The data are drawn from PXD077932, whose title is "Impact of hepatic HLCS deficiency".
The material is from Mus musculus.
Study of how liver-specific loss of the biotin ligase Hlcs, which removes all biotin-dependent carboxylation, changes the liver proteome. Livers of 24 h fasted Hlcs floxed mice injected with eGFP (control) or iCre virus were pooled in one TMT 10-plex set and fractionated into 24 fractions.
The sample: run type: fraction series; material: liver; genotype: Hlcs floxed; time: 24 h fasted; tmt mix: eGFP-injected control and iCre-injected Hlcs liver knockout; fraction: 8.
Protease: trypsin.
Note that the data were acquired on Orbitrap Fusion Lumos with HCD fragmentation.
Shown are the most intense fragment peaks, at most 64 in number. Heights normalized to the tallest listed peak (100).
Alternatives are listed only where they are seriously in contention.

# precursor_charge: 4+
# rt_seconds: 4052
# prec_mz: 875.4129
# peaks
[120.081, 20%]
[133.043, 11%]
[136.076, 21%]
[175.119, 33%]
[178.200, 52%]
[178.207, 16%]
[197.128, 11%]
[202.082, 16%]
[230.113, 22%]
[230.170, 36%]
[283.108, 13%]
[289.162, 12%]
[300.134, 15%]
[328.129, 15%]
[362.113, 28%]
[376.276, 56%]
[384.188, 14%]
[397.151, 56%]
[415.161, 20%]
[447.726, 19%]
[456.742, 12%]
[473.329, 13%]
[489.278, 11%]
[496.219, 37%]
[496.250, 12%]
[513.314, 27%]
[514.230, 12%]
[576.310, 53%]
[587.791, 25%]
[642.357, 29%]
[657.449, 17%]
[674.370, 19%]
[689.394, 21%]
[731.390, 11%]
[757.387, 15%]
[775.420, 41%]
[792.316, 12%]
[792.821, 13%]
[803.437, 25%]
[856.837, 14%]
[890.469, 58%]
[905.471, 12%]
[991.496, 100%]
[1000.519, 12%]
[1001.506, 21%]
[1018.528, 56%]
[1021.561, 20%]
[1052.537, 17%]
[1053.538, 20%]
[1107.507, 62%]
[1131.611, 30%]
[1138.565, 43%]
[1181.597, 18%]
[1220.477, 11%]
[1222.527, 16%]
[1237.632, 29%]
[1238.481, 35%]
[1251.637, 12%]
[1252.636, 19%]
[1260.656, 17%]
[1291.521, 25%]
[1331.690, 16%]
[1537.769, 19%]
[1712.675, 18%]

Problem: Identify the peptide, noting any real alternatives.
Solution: NSC(cam)ISEEERDAYEELLTQAEIQSNISTVNR 0.99

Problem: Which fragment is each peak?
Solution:
- C(cam) immonium, 133.04
- Y immonium, 136.08
- y1, 175.12
- b2, 202.08
- y2, 289.16
- b3, 362.11
- y4, 489.28
- y5, 576.31
- y6, 689.39
- b13^2, 792.32
- b13^2 isotope, 792.82
- y7, 803.44
- b14^2, 856.84
- y8, 890.47
- y9-H2O, 1000.52
- y9-NH3, 1001.51
- y9, 1018.53
- y10, 1131.61
- b10, 1220.48
- y11, 1260.66
- b11, 1291.52
- y12, 1331.69
- b14, 1712.68

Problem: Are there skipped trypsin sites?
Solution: No cut occurred after R9, so the count is 1.

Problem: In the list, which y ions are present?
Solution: y1, y2, y4, y5, y6, y7, y8, y9, y10, y11 and y12.

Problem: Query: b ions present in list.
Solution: b2, b3, b10, b11, b13 and b14.

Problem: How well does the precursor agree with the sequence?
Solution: Against the calculated m/z of 875.4127, the error is +0.2 ppm.